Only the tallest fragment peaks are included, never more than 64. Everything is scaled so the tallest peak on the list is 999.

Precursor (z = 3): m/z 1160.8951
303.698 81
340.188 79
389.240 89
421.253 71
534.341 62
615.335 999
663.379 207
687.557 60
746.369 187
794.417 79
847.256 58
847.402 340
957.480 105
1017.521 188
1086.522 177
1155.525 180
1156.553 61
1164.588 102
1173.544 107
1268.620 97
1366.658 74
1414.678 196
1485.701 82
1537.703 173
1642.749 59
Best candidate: VLHALEMYESLQASIEEGDSNFGITMPEIEK (confidence 90%)
Mods: none
Formula: C152H238N36O53S2
Matched intensity: 68%
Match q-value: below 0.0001
Protein's organism: Streptococcus mutans
Observed mass: 3479.663 Da
Order not shown by the fragments: V1-A4, L11-E17, G18-N21, G23-T25, P27-E28, I29-K31
Assigned peaks:
303.698 81 unassigned
340.188 79 unassigned
389.240 89 y3
421.253 71 b4
534.341 62 b5
615.335 999 y5
663.379 207 b6
687.557 60 unassigned
746.369 187 y6
794.417 79 b7
847.256 58 unassigned
847.402 340 unassigned
957.480 105 b8
1017.521 188 y9
1086.522 177 b9
1155.525 180 unassigned
1156.553 61 unassigned
1164.588 102 y10
1173.544 107 b10
1268.620 97 b11-H2O
1366.658 74 unassigned
1414.678 196 unassigned
1485.701 82 unassigned
1537.703 173 y14
1642.749 59 unassigned

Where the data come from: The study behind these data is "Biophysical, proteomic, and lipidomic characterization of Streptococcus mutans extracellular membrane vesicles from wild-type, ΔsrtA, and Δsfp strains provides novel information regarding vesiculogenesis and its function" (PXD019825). The biological source of the sample is Streptococcus mutans serotype C. Digested with trypsin. Which instrument? Q Exactive HF.